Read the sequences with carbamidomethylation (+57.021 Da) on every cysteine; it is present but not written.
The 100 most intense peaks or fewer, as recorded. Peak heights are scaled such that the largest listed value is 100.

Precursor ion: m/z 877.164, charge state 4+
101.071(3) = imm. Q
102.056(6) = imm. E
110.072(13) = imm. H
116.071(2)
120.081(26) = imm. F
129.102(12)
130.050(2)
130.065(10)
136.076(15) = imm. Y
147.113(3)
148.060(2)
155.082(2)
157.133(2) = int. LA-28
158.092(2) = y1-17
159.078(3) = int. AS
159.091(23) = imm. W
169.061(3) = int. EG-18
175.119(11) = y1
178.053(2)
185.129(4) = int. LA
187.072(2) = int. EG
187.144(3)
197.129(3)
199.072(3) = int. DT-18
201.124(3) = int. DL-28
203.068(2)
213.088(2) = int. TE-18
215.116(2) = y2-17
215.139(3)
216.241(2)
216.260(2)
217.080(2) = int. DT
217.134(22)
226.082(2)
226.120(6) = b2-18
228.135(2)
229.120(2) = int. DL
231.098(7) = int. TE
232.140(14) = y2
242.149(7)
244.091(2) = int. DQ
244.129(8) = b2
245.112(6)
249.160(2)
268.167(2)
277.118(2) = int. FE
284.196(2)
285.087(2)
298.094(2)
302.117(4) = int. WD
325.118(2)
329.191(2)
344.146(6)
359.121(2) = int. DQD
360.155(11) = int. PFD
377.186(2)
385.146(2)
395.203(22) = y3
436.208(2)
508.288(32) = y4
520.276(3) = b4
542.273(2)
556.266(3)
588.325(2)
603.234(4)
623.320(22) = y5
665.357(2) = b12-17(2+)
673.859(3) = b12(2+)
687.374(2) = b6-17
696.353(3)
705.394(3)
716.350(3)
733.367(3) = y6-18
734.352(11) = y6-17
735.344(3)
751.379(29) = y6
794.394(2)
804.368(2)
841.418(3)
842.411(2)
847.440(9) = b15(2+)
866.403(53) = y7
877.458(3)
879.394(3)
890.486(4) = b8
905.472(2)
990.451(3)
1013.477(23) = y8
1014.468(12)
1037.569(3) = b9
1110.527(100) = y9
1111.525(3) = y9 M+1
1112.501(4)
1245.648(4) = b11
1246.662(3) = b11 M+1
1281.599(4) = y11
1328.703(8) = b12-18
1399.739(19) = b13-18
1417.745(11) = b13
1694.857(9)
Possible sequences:
1) KDLYLASVFHATAFEWDTEGNPFDQDIYGR: 0.99
PTMs: none; Elemental formula: C161H225N39O50; Matched intensity: 75%; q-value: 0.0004; Measured neutral mass: 3504.627 Da

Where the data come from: Biological source: Mus musculus. The study asks whether obesity and type 2 diabetes-like metabolic conditions increase glycation, glycoxidation and carbonylation of proteins in antigen presenting cells. Dendritic cells were isolated from leptin-deficient Ob/Ob mice and age-matched C57BL/6 controls in biological triplicates, and label-free bottom-up proteomics mapped redox-mediated post-translational modifications. Cleavage enzyme: trypsin. For these measurements the instrument was Q Exactive HF.